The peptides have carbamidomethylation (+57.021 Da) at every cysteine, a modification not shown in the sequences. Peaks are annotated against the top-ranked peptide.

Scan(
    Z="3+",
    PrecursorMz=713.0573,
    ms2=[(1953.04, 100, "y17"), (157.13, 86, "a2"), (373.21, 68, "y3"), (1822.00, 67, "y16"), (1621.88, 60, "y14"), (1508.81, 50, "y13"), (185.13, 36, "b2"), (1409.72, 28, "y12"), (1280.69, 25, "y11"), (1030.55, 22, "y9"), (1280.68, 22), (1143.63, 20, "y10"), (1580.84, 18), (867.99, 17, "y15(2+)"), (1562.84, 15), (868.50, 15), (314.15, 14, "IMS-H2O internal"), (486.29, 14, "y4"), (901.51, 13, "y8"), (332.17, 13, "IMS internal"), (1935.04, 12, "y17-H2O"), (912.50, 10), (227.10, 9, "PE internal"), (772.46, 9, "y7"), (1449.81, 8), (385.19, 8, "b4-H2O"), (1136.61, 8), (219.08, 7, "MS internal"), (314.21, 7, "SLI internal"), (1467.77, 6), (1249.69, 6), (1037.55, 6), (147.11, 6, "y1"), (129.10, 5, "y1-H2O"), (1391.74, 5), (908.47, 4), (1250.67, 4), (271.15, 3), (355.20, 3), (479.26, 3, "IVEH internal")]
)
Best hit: AIMSLIVEHLEESAKLPEK
Posterior probability: 0.99
Mods: none; Molecular formula: C95H161N23O30S; Monoisotopic mass: 2136.1500 Da; Error: +0.0 ppm; Backbone bonds with an ion: 14 of 18; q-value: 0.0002; Source protein: Uncharacterized protein LOC113491835 (LOC113491835, A0A7E5V940); Position in protein: 447-465

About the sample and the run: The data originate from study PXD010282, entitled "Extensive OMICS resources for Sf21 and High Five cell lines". Species listed for the study: Spodoptera frugiperda and Trichoplusia ni. The digestion used trypsin. Fragments with a clear isotope pattern were recalculated as singly charged ions.